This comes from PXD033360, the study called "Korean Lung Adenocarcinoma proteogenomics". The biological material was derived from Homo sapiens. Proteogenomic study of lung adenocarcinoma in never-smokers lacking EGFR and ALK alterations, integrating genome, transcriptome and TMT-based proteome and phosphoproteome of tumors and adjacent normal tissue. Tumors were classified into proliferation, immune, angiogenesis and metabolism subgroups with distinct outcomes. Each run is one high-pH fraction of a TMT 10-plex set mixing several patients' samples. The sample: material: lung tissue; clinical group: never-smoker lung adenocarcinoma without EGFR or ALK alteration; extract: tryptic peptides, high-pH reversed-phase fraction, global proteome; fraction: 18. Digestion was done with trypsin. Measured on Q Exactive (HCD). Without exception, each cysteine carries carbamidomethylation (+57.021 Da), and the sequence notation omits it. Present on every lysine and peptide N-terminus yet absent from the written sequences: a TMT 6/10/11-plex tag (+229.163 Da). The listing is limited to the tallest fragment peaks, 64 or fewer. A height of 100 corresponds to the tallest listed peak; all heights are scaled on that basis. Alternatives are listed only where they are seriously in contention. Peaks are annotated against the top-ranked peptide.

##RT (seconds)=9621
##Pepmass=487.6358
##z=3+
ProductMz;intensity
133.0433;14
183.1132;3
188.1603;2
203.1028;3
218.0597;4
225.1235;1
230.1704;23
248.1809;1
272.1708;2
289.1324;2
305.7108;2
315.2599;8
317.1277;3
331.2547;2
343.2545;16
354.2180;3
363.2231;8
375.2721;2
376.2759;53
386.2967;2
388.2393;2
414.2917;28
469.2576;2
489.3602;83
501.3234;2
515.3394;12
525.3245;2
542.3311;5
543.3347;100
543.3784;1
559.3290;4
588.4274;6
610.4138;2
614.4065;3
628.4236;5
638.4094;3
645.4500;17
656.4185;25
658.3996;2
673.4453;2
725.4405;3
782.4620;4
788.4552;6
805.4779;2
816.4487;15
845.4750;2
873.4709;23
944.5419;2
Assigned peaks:
y1 +K	376.2759
y2 +L	489.3602
y3 +V	588.4274
y4 +G	645.4500
y5 +C	805.4779
b1 +L	343.2545
b2 +A	414.2917
b3 +E	543.3347
b4 +L	656.4185
b5 +C	816.4487
b6 +G	873.4709
y4-NH3	628.4236
y5-NH3	788.4552
b3-H2O	525.3245
b4-H2O	638.4094
a1	315.2599
a2	386.2967
a3	515.3394
a6	845.4750
internal CG	218.0597
internal CGV	317.1277
C(cam) immonium	133.0433
tag ion	230.1704
Potential peptides:
#1 LAELCGVLK - almost certain
Modifications: only the fixed ones
Error: +1.2 ppm
Explained intensity: 87%
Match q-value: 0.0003
Source protein: Importin-4 (IPO4, Q8TEX9)
Residues: 793-801
Taxon: Homo sapiens
Order not fixed by the main ion series: none